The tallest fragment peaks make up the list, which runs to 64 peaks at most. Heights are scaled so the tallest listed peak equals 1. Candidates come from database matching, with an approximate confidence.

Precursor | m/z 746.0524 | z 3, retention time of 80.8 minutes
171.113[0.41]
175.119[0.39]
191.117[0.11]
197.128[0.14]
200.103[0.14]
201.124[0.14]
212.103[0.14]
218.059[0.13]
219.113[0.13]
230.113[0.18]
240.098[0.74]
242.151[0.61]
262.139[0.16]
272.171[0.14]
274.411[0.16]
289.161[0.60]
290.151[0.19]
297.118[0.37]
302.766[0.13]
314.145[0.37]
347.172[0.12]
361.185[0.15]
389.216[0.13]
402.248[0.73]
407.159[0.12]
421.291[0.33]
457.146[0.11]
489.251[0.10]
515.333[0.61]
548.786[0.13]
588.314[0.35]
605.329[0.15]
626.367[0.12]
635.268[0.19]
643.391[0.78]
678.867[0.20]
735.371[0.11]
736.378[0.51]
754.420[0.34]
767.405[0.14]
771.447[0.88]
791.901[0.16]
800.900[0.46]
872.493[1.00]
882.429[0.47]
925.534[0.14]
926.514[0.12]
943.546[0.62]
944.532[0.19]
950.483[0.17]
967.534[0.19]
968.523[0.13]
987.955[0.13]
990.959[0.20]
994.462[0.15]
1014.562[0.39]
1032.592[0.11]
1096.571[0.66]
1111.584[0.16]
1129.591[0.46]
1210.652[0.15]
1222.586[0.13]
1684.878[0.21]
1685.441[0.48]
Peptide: VAAFAQFGSDLDAATQQLLNR
Match probability: 99%
Modified residues: none
Elemental formula: C98H154N28O32
Mass error: +3.1 ppm
Explained intensity: 57%
Cleavages seen: 16 of 20
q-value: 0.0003
Protein match: ATP synthase subunit alpha, mitochondrial (blw, P35381)
Location: 442-462
Measured neutral mass: 2235.135 Da
Peptide ends: one end was not made by the enzyme
Labelled peaks: 171.113 (b2) | 175.119 (y1) | 191.117 (int. AF-CO) | 200.103 (int. AQ) | 212.103 (int. TQ-H2O) | 219.113 (int. AF) | 230.113 (int. TQ) | 242.151 (b3) | 289.161 (y2) | 290.151 (int. AAF) | 347.172 (int. FAQ) | 361.185 (int. AAFA) | 389.216 (b4) | 402.248 (y3) | 407.159 (int. FGSD) | 515.333 (y4) | 588.314 (b6) | 626.367 (y5-NH3) | 643.391 (y5) | 735.371 (b7) | 754.420 (y6-NH3) | 771.447 (y6) | 872.493 (y7) | 925.534 (y8-H2O) | 926.514 (y8-NH3) | 943.546 (y8) | 994.462 (b10) | 1014.562 (y9) | 1111.584 (y10-H2O) | 1129.591 (y10) | 1222.586 (b12)

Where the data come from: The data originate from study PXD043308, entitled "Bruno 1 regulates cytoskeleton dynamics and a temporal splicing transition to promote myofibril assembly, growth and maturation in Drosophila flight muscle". Species: Drosophila melanogaster. Experimental condition: material: flight muscle. The proteins were cleaved with trypsin. Note that the data were acquired on Q Exactive HF with HCD fragmentation.